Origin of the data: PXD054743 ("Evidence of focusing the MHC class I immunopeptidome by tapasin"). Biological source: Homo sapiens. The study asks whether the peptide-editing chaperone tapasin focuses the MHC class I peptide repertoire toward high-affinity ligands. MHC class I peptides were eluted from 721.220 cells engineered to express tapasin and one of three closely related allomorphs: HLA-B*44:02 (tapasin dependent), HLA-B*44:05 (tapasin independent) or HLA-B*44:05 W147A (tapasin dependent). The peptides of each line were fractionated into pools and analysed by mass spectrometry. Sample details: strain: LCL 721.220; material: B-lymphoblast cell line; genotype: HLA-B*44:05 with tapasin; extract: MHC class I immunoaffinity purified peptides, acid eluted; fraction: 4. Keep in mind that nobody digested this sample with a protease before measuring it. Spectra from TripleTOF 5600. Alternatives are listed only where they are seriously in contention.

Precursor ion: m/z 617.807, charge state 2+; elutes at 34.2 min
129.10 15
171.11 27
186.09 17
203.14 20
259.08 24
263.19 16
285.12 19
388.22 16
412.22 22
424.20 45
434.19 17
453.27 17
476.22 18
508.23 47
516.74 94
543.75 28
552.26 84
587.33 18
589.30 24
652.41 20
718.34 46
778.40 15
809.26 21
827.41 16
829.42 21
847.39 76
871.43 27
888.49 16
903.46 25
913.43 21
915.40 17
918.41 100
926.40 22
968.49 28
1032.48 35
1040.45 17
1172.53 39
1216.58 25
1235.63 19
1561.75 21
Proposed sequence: M[+15.9949]EKALEEANAL 0.99
Modifications: oxidation on M1
Molecular formula: C51H87N13O20S
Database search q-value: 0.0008
From protein: Serine/threonine-protein kinase 17A (STK17A, Q9UEE5)
Taxon: Homo sapiens
Measured neutral mass: 1233.599 Da
Order not shown by the fragments: M1-A4
Peak labels: b8 (918.41), b9(2+) (516.74), b10(2+) (552.26), b7 (847.39), b9-NH3(2+) (508.23), b6 (718.34), b7(2+) (424.20), b9 (1032.48), b10-NH3(2+) (543.75), b5 (589.30), b4-CH4SO (412.22), y2 (203.14), b4 (476.22), y4 (388.22)